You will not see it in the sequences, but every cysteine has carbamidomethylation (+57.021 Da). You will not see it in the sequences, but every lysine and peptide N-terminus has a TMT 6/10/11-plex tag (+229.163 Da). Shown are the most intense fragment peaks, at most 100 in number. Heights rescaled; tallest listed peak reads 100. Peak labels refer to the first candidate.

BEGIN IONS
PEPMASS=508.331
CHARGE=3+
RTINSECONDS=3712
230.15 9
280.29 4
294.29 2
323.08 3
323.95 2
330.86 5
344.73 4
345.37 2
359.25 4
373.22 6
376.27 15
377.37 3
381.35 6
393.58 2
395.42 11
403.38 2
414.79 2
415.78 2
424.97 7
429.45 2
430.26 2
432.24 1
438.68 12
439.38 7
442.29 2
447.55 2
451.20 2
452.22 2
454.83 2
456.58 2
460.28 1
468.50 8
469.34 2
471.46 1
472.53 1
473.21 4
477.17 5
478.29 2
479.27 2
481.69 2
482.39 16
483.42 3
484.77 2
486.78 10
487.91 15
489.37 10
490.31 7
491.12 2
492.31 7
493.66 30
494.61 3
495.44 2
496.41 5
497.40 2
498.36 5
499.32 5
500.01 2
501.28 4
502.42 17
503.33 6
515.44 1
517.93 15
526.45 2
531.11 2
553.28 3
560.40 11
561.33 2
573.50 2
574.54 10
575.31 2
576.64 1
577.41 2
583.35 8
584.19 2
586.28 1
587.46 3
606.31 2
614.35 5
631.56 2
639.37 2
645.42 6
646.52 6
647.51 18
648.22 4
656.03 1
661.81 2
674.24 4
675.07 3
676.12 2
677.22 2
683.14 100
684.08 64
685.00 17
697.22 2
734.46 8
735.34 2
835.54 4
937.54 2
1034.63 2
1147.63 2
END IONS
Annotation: b2++ (344.73), y1 (376.27), y1 isotope (377.37), b3++ (395.42), b4++ (438.68), b5++ (482.39), y2 (489.37), p-H2O+++ (502.42), b6++ (517.93), y3 (560.40), y3 isotope (561.33), b7++ (574.54), b1 (587.46), y4 (647.51), y5 (734.46), y5 isotope (735.34), y6 (835.54), b6 (1034.63), b7 (1147.63)
Proposed sequence: KTTSSALK, 0.99
Modified residues: only the fixed ones; Calculated mass: 1521.9699 Da; Organism: Homo sapiens

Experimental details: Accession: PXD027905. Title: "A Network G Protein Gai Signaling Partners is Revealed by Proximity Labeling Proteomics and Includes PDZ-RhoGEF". The origin of the sample is Homo sapiens. The proteins were cleaved with trypsin. Mass spectrometer: Orbitrap Fusion. Fragmentation method: CID. Fragments were measured at unit resolution, so match them within 0.5 m/z.